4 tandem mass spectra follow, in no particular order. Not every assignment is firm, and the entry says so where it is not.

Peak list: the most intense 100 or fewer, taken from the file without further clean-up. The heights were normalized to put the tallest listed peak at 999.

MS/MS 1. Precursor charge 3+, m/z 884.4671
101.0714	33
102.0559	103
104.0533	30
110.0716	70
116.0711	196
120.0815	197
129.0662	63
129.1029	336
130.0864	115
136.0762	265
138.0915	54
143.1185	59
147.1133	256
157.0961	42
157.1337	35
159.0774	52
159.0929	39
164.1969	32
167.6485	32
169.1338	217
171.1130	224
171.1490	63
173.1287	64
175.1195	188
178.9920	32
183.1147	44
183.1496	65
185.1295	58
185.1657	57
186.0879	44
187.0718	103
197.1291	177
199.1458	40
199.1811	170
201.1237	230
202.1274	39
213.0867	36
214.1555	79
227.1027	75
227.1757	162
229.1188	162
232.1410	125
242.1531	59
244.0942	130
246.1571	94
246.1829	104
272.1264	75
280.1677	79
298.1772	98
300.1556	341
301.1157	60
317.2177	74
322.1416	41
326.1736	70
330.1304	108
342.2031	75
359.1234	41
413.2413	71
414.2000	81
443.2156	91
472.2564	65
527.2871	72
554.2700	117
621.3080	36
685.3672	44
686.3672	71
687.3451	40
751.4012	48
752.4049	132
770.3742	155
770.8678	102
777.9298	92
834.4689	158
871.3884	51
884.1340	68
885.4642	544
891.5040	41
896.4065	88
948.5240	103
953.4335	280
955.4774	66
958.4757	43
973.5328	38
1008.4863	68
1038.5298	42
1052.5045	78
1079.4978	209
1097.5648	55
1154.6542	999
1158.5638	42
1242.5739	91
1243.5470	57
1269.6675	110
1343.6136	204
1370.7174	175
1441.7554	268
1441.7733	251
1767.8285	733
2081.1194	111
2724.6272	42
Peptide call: LGEE[Methyl]QNADILIATDPDADRLGIAVK
Estimated confidence: 0.85
Close rivals: anything else, probability 0.15
PTMs: methylation on E4; Calculated monoisotopic mass: 2650.3814 Da; Bonds covered: 15 of 24; Measured neutral mass: 2650.379 Da; Residues whose order the peaks leave open: L1-G2, N6-A7, P15-I22
Ions assigned:
101.0714  imm Q
102.0559  imm E
129.1029  y1-H2O
130.0864  y1-NH3
143.1185  a2
147.1133  y1
171.1130  b2
246.1829  y2
300.1556  b3
301.1157  int NAD
317.2177  y3
330.1304  int GEE[Methyl]
342.2031  int DIL
413.2413  int ADIL
414.2000  int NADI
443.2156  b4
777.9298  y15++
834.4689  y16++
871.3884  b8
948.5240  y18++
1097.5648  b10
1154.6542  y11
1269.6675  y12
1370.7174  y13
1441.7733  y14
2081.1194  y20

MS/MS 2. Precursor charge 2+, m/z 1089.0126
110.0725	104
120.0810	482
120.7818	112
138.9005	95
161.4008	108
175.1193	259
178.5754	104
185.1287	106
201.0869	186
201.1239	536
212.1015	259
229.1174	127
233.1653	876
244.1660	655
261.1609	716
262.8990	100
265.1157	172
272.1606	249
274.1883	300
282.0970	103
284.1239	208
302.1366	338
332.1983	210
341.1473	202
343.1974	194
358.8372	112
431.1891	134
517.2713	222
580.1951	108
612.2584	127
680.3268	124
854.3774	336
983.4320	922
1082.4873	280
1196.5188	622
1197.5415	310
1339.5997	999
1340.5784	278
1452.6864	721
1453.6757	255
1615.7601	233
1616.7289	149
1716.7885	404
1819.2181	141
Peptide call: FIAETYLE[+14.0157]NVEC[+71.0371]YNEVR
Estimated confidence: 0.40
Close rivals: anything else, probability 0.60
Measured neutral mass: 2176.011 Da
Ions assigned:
120.0810  imm F
175.1193  y1
185.1287  int IA
201.0869  int AE
201.1239  int VE-CO
229.1174  int VE
233.1653  a2
261.1609  b2
274.1883  y2
284.1239  int AET-H2O
302.1366  int AET
332.1983  b3
517.2713  y4
680.3268  y5
854.3774  y6
983.4320  y7
1082.4873  y8
1196.5188  y9
1339.5997  y10
1452.6864  y11
1615.7601  y12
1716.7885  y13

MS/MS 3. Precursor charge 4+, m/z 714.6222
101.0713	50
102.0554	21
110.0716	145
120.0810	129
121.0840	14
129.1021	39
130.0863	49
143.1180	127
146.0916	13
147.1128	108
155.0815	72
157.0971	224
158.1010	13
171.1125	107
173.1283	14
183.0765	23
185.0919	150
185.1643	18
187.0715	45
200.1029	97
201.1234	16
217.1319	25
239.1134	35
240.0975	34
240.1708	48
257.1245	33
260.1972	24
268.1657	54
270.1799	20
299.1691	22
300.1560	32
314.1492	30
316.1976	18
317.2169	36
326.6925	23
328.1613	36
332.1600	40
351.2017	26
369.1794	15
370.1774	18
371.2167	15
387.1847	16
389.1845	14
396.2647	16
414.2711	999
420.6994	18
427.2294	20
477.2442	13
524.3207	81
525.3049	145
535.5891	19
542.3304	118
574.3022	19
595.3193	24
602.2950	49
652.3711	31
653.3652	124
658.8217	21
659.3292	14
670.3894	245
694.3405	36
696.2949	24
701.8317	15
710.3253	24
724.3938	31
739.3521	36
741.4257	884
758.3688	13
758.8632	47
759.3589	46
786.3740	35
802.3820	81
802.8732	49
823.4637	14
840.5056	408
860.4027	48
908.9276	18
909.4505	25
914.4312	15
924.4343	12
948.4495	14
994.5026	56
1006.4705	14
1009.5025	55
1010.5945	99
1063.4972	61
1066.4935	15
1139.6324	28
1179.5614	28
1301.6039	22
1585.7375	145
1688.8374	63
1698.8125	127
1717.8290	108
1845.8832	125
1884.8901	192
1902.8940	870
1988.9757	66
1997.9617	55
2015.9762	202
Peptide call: no reliable match
Measured neutral mass: 2854.460 Da

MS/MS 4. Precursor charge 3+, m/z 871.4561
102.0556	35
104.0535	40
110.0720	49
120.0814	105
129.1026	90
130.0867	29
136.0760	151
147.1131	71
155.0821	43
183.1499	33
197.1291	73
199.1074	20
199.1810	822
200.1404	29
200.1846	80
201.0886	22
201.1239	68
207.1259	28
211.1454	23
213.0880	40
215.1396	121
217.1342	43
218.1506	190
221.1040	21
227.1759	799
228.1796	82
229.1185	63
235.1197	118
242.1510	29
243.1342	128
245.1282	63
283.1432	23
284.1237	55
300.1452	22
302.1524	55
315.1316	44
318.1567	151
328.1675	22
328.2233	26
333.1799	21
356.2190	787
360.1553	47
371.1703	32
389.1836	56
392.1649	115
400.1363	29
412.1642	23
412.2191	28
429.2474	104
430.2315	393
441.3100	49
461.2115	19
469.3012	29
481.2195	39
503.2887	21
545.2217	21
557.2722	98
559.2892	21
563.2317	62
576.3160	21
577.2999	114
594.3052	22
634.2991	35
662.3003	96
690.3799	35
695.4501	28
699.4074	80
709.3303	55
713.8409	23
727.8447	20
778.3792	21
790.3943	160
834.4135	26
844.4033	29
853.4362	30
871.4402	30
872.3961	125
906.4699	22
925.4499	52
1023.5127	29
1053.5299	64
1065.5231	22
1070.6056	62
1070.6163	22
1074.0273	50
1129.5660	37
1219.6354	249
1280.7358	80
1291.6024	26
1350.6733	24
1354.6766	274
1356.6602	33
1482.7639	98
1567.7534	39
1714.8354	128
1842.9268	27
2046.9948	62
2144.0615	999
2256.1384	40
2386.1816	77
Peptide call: LIEIPGFSC[+71.0371]VKPEGAFYLFPN[+0.9840]AK
Estimated confidence: 0.90
Measured neutral mass: 2611.346 Da
Ions assigned:
102.0556  imm E
120.0814  imm F
129.1026  y1-H2O
130.0867  y1-NH3
136.0760  imm Y
147.1131  y1
155.0821  int PG
183.1499  int IP-CO
199.1810  a2
200.1404  y2-H2O
200.1846  a2 13C
201.1239  y2-NH3
211.1454  int IP
213.0880  int PN[+0.9840]
215.1396  int IE-CO
217.1342  int FP-CO
218.1506  y2
227.1759  b2
228.1796  b2 13C
243.1342  int IE
245.1282  int FP
284.1237  int PEG
302.1524  int PGF
328.2233  a3
333.1799  y3
356.2190  b3
360.1553  int FPN[+0.9840]
389.1836  int PGFS
412.2191  y4-H2O
430.2315  y4
441.3100  a4
469.3012  b4
563.2317  int PGFSC[+71.0371]
577.2999  y5
662.3003  int PGFSC[+71.0371]V
690.3799  y6
853.4362  y7
1354.6766  y12
1482.7639  y13
1842.9268  y16
2046.9948  y18
2144.0615  y19
2386.1816  y21

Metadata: The sample was prepared from Bacillus subtilis subsp. subtilis str. 168. The study maps protein–protein interactions in Bacillus subtilis by combining in-cell crosslinking MS, co-fractionation MS and AlphaFold-Multimer structure prediction. In this co-fractionation dataset, lysates of cells crosslinked in vivo with DSSO and of untreated cells (three replicates each) were separated by size exclusion chromatography and fractions analysed by label-free LC-MS/MS to compare co-elution profiles. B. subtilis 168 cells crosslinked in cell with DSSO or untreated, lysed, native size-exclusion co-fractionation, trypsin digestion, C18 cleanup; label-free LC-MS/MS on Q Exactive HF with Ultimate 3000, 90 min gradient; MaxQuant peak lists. Proteolysis: trypsin.